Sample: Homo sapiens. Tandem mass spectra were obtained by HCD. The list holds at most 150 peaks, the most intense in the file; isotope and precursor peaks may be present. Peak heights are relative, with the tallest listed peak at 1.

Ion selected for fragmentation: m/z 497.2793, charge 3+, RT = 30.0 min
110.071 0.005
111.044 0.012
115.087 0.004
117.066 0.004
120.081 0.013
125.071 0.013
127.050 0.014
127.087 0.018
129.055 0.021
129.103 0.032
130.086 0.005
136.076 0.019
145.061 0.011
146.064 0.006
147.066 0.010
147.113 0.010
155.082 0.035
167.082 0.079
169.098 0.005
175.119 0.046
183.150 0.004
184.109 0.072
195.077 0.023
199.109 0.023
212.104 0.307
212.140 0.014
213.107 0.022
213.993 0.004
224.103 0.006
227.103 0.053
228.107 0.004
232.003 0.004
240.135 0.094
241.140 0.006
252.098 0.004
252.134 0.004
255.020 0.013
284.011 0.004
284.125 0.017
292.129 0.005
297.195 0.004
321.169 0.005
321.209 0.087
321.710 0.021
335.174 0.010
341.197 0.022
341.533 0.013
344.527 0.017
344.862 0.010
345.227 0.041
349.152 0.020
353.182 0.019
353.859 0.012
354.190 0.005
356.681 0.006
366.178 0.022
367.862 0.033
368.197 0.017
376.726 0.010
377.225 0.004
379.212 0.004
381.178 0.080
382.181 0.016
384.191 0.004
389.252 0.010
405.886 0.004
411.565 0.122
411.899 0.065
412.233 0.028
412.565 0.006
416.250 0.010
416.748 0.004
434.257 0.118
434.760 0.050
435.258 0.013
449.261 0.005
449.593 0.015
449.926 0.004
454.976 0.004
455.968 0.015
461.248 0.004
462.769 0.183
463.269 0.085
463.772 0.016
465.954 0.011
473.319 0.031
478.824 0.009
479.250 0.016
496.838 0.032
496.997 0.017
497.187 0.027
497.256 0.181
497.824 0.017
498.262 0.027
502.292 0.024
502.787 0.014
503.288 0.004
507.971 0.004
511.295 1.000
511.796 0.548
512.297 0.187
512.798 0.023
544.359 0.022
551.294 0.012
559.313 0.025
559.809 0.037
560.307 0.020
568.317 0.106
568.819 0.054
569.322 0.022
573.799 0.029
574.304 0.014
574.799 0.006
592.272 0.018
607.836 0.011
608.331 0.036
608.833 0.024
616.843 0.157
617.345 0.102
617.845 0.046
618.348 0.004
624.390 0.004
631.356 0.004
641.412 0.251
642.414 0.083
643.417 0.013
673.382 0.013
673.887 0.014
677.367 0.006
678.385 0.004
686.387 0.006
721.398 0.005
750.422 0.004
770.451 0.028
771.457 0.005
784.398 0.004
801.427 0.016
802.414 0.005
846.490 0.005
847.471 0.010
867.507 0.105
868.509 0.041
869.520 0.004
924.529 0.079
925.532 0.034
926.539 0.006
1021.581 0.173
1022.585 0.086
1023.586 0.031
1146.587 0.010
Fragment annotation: 117.066 (a2) | 127.050 (b2-H2O) | 127.087 (int. PG-CO) | 145.061 (b2) | 155.082 (int. PG) | 169.098 (int. PA) | 175.119 (y1) | 184.109 (int. PN-CO) | 199.109 (int. PE-CO) | 212.104 (int. PN) | 213.107 (int. PN iso1) | 227.103 (int. PE) | 228.107 (int. PE iso1) | 240.135 (b3-H2O) | 241.140 (b3-H2O iso1) | 252.134 (int. PGP) | 284.125 (int. GPE) | 297.195 (int. PAK) | 321.209 (y6^2) | 321.710 (y6^2 iso1) | 345.227 (y3) | 366.178 (int. PNPG) | 376.726 (y7-H2O^2) | 377.225 (y7-H2O^2 iso1) | 381.178 (int. PGPE) | 382.181 (int. PGPE iso1) | 411.565 (y12^3) | 411.899 (y12^3 iso1) | 412.233 (y12^3 iso2) | 412.565 (y12^3 iso3) | 434.257 (y8^2) | 434.760 (y8^2 iso1) | 435.258 (y8^2 iso2) | 449.261 (y13^3) | 462.769 (y9^2) | 463.269 (y9^2 iso1) | 463.772 (y9^2 iso2) | 473.319 (y4) | 502.292 (y10-H2O^2) | 511.295 (y10^2) | 511.796 (y10^2 iso1) | 512.297 (y10^2 iso2) | 512.798 (y10^2 iso3) | 544.359 (y5) | 559.313 (y11-H2O^2) | 568.317 (y11^2) | 568.819 (y11^2 iso1) | 569.322 (y11^2 iso2) | 592.272 (int. PNPGPE) | 607.836 (y12-H2O^2) | 608.331 (y12-NH3^2) | 608.833 (y12-NH3^2 iso1) | 616.843 (y12^2) | 617.345 (y12^2 iso1) | 617.845 (y12^2 iso2) | 618.348 (y12^2 iso3) | 624.390 (y6-NH3) | 641.412 (y6) | 642.414 (y6 iso1) | 643.417 (y6 iso2) | 673.382 (y13^2) | 673.887 (y13^2 iso1) | 770.451 (y7) | 771.457 (y7 iso1) | 867.507 (y8) | 868.509 (y8 iso1) | 869.520 (y8 iso2) | 924.529 (y9) | 925.532 (y9 iso1) | 926.539 (y9 iso2) | 1021.581 (y10) | 1022.585 (y10 iso1) | 1023.586 (y10 iso2)
Suggested sequence: GSLPNPGPEPAKGLR
Probability: 99%
Not ruled out: none found
Mods: none; Calculated mass: 1488.8049 Da; Precursor error: +7.5 ppm; Share of listed intensity explained: 82%; Cleavages seen: 12 of 14; Protein match: Class A basic helix-loop-helix protein 15 (BHLHA15, Q7RTS1)